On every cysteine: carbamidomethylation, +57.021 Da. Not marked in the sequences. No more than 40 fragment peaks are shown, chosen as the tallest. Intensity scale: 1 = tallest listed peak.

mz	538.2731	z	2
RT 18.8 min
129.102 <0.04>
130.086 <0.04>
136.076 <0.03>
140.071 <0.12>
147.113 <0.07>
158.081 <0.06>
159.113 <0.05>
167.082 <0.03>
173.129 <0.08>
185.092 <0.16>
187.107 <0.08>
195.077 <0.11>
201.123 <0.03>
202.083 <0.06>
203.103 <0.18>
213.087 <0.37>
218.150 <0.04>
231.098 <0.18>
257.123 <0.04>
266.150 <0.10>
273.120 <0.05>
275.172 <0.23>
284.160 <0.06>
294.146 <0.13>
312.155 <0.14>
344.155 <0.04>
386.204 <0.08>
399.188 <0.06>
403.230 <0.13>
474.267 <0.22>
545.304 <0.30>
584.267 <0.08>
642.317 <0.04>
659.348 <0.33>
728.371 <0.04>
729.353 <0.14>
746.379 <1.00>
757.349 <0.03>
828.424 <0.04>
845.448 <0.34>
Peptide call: ETVSNAAQGAK
Confidence: 99%
Theoretical neutral mass: 1074.5306 Da
Precursor mass error: +1.0 ppm
Explained intensity: 83%
Protein match: LEA9 (RvY_18030-1, A0A1D1W4A6)
Location: 89-99
Fragment ions: y1+ = 147.113; y2+ = 218.150; y3+ = 275.172; y4+ = 403.230; y5+ = 474.267; y6+ = 545.304; y7+ = 659.348; y8+ = 746.379; y9+ = 845.448; b2+ = 231.098; y1-H2O+ = 129.102; y1-NH3+ = 130.086; y2-NH3+ = 201.123; y4-NH3+ = 386.204; y7-NH3+ = 642.317; y8-H2O+ = 728.371; y8-NH3+ = 729.353; y9-NH3+ = 828.424; b2-H2O+ = 213.087; b3-H2O+ = 312.155; b4-H2O+ = 399.188; b6-H2O+ = 584.267; a2+ = 203.103; int. VS-CO = 159.113; int. VS = 187.107; int. SN = 202.083; int. NAA = 257.123; int. SNA = 273.120; int. SNAA = 344.155

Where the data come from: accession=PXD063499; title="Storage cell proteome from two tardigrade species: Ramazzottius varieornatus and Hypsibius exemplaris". The study's record names Ramazzottius varieornatus and Hypsibius exemplaris. Recorded for this sample: material: storage cells; treatment: starved 48 h. The peptides come from proteins digested with trypsin. Fragmentation: HCD; instrument: Orbitrap Exploris 480.